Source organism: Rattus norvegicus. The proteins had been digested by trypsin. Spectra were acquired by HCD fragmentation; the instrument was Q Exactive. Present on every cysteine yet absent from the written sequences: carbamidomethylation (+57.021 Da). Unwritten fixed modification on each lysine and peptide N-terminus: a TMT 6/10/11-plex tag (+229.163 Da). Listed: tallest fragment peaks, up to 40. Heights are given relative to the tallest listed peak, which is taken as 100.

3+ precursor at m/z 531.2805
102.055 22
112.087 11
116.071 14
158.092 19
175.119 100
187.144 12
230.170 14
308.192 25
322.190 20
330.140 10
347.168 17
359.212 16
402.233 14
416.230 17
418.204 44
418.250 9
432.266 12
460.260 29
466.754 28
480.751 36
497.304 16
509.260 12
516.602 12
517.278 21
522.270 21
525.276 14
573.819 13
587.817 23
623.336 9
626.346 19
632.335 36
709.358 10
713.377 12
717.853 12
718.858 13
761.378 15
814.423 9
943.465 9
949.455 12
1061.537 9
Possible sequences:
* RQESTETLAGDR (confident)
Modified residues: only the fixed ones
Calculated monoisotopic mass: 1590.8165 Da
Matched intensity: 68%
Cleavages seen: 7 of 11
From protein: TRAF3-interacting protein 1 (Traf3ip1, Q5XIN3)
Measured neutral mass: 1590.820 Da
Order not shown by the fragments: R1-E3, S4-T5, G10-D11
Annotated peaks:
imm E	102.055
imm R-NH3	112.087
y1-NH3+	158.092
y1+	175.119
intact tag	230.170
b3++	322.190
y3-NH3+	330.140
y3+	347.168
b5++	416.230
y4+	418.204
b6++	480.751
b2-NH3+	497.304
b7-H2O++	522.270
precursor-H2O+++	525.276
b8++	587.817
b9++	623.336
b3-NH3+	626.346
y6+	632.335
b11++	709.358
b4-NH3+	713.377
y7+	761.378
b5-NH3+	814.423
b6-NH3+	943.465
y9+	949.455
b7+	1061.537